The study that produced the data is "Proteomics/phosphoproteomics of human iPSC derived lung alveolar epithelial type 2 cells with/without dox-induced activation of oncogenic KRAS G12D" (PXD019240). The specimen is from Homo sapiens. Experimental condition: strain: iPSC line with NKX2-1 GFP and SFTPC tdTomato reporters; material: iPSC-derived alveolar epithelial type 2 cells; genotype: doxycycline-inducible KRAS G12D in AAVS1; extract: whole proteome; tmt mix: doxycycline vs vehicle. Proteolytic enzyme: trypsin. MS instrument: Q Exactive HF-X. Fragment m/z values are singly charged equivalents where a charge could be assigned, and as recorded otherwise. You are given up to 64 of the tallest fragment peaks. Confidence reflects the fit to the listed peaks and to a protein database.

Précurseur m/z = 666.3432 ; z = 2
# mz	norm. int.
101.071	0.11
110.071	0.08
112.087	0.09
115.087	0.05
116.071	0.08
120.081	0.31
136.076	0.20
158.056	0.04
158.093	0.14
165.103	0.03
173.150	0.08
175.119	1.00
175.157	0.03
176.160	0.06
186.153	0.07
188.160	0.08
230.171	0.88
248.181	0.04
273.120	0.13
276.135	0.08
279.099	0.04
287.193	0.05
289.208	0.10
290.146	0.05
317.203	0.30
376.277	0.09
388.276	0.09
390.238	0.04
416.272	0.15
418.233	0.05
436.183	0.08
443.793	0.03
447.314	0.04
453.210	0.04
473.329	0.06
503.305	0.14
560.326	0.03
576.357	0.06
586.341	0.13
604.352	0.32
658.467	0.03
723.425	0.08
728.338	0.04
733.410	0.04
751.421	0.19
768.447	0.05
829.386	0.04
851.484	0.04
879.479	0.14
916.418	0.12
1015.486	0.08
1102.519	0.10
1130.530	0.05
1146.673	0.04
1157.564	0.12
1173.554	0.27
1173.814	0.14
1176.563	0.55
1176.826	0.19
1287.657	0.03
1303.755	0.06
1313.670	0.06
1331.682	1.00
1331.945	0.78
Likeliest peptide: [TMT6plex]-SVSTFQYDR
Probability: 99%
Alternatives: none close
Modifications: a TMT 6/10/11-plex tag on the N-terminus; Chemical formula: C56[13C]4H91N14[15N]O19; Theoretical neutral mass: 1330.6720 Da; Error: -0.1 ppm; Bonds covered: 8 of 8; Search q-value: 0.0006; Source protein: 5-aminolevulinate synthase, non-specific, mitochondrial (ALAS1, P13196); Taxon: Homo sapiens; Stretches of unproven order: none
Peak annotations: {"imm. Q": 101.071, "imm. R-17": 112.087, "imm. F": 120.081, "imm. Y": 136.076, "y1-17": 158.093, "y1": 175.119, "tag ion": 230.171, "y2-17": 273.120, "internal FQ": 276.135, "internal YD": 279.099, "a1": 289.208, "y2": 290.146, "b1": 317.203, "a2": 388.276, "b2": 416.272, "y3-17": 436.183, "y3": 453.210, "b3": 503.305, "a4": 576.357, "b4-18": 586.341, "b4": 604.352, "a5": 723.425, "y5": 728.338, "b5-18": 733.410, "b5": 751.421, "y6": 829.386, "a6": 851.484, "b6": 879.479, "y7": 916.418, "y8": 1015.486, "b8": 1157.564, "precursor": 1331.682}